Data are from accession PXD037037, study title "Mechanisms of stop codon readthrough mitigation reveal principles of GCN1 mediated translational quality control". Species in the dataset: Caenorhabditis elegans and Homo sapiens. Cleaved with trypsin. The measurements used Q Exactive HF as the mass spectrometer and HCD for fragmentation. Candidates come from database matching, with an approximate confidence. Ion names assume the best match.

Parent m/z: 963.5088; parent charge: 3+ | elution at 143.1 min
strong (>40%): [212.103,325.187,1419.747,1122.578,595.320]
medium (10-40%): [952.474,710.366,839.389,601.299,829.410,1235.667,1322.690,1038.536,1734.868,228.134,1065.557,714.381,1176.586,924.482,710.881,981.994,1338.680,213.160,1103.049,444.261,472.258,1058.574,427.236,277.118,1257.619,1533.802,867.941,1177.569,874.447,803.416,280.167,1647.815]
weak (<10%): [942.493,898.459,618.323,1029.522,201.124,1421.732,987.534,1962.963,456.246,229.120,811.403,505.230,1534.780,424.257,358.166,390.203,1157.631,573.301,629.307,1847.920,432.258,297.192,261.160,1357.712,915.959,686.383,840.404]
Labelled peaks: 201.124 [internal LS], 212.103 [internal PN], 213.160 [b2], 228.134 [internal NL], 229.120 [internal LD], 261.160 [internal LF], 277.118 [internal FE], 325.187 [internal LPN], 390.203 [internal LFE], 424.257 [b4], 432.258 [y3], 472.258 [internal PNLF], 505.230 [internal FELD], 595.320 [y4], 601.299 [internal PNLFE], 618.323 [y10(2+)], 710.366 [y12(2+)], 714.381 [internal PNLFEL], 839.389 [y6], 867.941 [y15(2+)], 915.959 [y16-17(2+)], 924.482 [y16(2+)], 952.474 [y7], 981.994 [y17(2+)], 1029.522 [y18-18(2+)], 1038.536 [y18(2+)], 1065.557 [y8], 1103.049 [y19(2+)], 1122.578 [y9], 1176.586 [y20(2+)], 1235.667 [y10], 1322.690 [y11], 1338.680 [y23(2+)], 1419.747 [y12], 1533.802 [y13], 1647.815 [y14], 1734.868 [y15], 1847.920 [y16], 1962.963 [y17]
Proposed peptide: VLPNLFELDLSNNPSLGLLEDYREK - very strong
Modified residues: none
Formula: C130H206N32O42
Monoisotopic mass: 2887.4967 Da
Precursor error: +2.7 ppm
Explained intensity: 78%